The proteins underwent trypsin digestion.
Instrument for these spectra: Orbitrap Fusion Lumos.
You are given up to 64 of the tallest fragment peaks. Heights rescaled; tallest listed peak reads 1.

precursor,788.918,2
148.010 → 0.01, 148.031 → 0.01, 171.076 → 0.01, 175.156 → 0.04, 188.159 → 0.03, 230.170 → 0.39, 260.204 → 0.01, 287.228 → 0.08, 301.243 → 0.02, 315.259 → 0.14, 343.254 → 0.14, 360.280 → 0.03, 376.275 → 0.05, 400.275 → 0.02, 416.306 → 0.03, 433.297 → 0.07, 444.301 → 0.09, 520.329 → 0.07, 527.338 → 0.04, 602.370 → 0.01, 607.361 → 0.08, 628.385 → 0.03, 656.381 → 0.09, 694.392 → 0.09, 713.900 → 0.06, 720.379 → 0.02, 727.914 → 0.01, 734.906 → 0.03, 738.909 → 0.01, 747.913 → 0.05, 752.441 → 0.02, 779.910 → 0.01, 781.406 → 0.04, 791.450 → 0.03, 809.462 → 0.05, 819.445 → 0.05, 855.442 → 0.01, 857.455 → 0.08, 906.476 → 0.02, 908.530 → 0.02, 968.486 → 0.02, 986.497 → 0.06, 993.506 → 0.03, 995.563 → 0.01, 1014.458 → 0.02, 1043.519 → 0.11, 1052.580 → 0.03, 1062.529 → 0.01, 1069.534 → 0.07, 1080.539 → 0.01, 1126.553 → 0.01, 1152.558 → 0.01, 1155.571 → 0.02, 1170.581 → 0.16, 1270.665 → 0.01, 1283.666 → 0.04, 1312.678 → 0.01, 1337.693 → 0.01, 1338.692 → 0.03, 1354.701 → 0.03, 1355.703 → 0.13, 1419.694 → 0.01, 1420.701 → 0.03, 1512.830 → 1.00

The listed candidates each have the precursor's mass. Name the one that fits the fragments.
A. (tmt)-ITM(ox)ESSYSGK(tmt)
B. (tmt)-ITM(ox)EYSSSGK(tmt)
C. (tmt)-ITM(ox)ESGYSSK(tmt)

Candidate B: (tmt)-ITM(ox)EYSSSGK(tmt). Matched b and y ion counts: 8 for A, 10 for B and 6 for C.

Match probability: 0.99
What each peak is:
  376.275 y(1) +K(tmt)
  433.297 y(2) +G
  520.329 y(3) +S
  607.361 y(4) +S
  694.392 y(5) +S
  857.455 y(6) +Y
  986.497 y(7) +E
  343.254 b(1) +(tmt)-I
  444.301 b(2) +T
  720.379 b(4) +M(ox)E
  968.486 y(7)-H2O
  1069.534 y(8)-CH4SO
  1170.581 y(9)-CH4SO
  527.338 b(3)-CH4SO
  656.381 b(4)-CH4SO
  819.445 b(5)-CH4SO
  906.476 b(6)-CH4SO
  993.506 b(7)-CH4SO
  1080.539 b(8)-CH4SO
  315.259 a(1)
  416.306 a(2)
  779.910 precursor-H2O++
  230.170 whole tag